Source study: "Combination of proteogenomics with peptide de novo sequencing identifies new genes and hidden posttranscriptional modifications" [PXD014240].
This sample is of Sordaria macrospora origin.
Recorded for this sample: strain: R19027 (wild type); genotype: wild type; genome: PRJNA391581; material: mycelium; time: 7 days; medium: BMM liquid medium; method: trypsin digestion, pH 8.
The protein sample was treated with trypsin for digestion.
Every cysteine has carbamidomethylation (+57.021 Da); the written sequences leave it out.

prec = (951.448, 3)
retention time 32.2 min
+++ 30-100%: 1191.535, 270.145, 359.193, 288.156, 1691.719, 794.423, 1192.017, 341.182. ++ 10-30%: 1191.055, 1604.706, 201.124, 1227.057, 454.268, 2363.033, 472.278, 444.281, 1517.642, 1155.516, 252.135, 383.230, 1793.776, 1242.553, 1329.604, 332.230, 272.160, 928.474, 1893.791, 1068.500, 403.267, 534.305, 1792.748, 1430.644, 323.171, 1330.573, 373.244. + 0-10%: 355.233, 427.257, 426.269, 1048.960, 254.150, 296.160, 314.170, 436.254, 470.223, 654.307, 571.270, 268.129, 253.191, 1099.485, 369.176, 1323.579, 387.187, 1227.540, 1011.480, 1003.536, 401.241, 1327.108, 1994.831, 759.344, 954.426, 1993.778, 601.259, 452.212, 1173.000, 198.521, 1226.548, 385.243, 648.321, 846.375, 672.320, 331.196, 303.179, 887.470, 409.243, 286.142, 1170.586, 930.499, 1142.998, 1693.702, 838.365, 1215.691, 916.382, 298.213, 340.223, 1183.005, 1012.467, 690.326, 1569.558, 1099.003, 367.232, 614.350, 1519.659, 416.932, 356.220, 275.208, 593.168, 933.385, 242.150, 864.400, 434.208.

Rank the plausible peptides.
LSSLAPSTTTTTSSSTSSSGGCPYMAGKK (almost certain)

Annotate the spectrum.
201.12 → b2
254.15 → int. SLA-H2O
268.13 → int. PST-H2O
270.15 → b3-H2O
272.16 → int. SLA
275.21 → y2
286.14 → int. PST
288.16 → b3
332.23 → y3
359.19 → int. SSLA
373.24 → a4
383.23 → b4-H2O
387.19 → int. PSTT
401.24 → b4
403.27 → y4
444.28 → a5
454.27 → b5-H2O
472.28 → b5
534.31 → y5
648.32 → int. PYMAGK
759.34 → y15++
794.42 → y7
846.38 → y17++
1011.48 → y9
1068.50 → y10
1099.00 → y22++
1155.52 → y11
1226.55 → y25++
1242.55 → y12
1329.60 → y13
1430.64 → y14
1604.71 → y16
1691.72 → y17
2363.03 → y24-H2O

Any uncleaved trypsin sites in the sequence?
1, on the C-terminal side of K28.

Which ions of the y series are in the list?
y2, y3, y4, y5, y7, y9, y10, y11, y12, y13, y14, y15, y16, y17, y22 and y25.